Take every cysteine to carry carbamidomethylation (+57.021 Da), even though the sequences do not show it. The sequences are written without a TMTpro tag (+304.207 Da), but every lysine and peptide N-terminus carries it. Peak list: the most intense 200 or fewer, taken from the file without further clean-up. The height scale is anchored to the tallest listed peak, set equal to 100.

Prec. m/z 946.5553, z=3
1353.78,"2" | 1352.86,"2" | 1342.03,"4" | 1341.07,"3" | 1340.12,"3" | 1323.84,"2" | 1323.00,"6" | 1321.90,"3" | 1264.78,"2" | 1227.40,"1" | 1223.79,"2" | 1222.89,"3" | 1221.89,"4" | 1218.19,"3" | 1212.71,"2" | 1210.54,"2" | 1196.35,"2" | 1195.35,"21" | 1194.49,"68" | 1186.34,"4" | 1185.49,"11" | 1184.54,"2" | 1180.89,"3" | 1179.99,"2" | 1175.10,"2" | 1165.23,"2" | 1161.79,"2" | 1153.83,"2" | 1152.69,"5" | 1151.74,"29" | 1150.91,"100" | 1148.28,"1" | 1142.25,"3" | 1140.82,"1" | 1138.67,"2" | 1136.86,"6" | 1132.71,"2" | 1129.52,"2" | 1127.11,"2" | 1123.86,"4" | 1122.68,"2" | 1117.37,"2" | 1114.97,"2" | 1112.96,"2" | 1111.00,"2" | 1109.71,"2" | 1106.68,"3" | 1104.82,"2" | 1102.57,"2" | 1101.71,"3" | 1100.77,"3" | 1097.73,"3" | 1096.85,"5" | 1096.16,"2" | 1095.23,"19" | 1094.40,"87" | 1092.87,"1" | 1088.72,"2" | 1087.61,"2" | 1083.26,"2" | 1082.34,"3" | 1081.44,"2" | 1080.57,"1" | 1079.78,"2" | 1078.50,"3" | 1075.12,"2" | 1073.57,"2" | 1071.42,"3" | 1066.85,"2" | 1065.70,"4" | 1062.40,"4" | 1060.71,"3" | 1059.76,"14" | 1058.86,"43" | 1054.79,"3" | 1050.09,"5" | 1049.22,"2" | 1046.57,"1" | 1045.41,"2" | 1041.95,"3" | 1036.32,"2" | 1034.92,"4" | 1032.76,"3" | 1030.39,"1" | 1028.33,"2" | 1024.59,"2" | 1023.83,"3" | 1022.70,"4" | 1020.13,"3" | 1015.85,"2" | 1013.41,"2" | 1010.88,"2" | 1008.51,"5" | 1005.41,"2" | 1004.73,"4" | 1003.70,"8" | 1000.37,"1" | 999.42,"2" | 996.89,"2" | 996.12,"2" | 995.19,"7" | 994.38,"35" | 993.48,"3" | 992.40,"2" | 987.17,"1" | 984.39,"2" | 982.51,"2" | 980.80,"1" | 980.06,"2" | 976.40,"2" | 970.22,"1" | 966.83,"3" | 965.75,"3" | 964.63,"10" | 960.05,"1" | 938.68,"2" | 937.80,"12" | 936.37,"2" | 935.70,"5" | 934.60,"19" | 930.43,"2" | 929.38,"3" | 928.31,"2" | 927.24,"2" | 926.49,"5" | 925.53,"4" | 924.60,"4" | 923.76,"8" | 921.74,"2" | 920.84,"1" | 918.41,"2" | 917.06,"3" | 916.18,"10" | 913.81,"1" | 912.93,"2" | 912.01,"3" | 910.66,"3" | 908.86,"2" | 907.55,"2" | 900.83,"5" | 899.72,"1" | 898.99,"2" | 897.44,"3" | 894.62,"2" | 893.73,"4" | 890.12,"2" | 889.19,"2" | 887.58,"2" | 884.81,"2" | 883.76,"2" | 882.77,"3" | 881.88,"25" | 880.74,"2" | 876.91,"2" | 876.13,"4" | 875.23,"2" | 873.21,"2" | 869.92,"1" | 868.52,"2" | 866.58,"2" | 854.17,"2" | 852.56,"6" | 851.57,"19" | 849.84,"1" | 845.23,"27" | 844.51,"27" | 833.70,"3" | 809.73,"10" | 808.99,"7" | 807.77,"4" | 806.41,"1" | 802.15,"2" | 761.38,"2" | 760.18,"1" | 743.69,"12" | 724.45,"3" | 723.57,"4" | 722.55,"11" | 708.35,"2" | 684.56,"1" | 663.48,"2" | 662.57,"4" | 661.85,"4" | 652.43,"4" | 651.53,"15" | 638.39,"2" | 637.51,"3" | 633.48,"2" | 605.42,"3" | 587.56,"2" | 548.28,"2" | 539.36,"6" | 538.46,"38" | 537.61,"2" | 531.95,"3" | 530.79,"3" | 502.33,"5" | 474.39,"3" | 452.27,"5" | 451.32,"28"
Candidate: KGAVSSALYMAWLEALSK
Estimated probability: 99%
Could also be: none found
Modifications: only the fixed ones
Share of listed intensity explained: 47%
Cleavages seen: 9 of 17
Protein: Solute carrier family 12 member 2 (SLC12A2, P55011)
Protein's organism: Homo sapiens
Order not shown by the fragments: K1-S6, A7-Y9, M10-A11
Explained peaks:
y1	451.32
y1 iso1	452.27
y2	538.46
y2 iso1	539.36
y3	651.53
y3 iso1	652.43
y4	722.55
y4 iso1	723.57
b9++	743.69
b11++	844.51
y5	851.57
y5 iso1	852.56
y14++ or b12++	937.80
y6	964.63
y6 iso1	965.75
b13++	994.38
b14++	1058.86
b15++	1094.40
b6	1138.67
b16++	1150.91
b17-H2O++	1185.49
b17++	1194.49

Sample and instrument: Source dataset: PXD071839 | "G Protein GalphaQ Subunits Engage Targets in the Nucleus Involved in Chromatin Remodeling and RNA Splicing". Sampled organism(s): Homo sapiens. Conditions of this sample: strain: HEK293A; material: cells; extract: streptavidin pulldown of biotinylated proteins; multiplexed conditions: Galphaq(Q209L)-TurboID, Galphaq(wild type)-TurboID, TurboID-CaaX control. The enzyme used for digestion was trypsin. Instrument and fragmentation method: Orbitrap Fusion, CID. Fragments were measured at unit resolution, so match them within 0.5 m/z.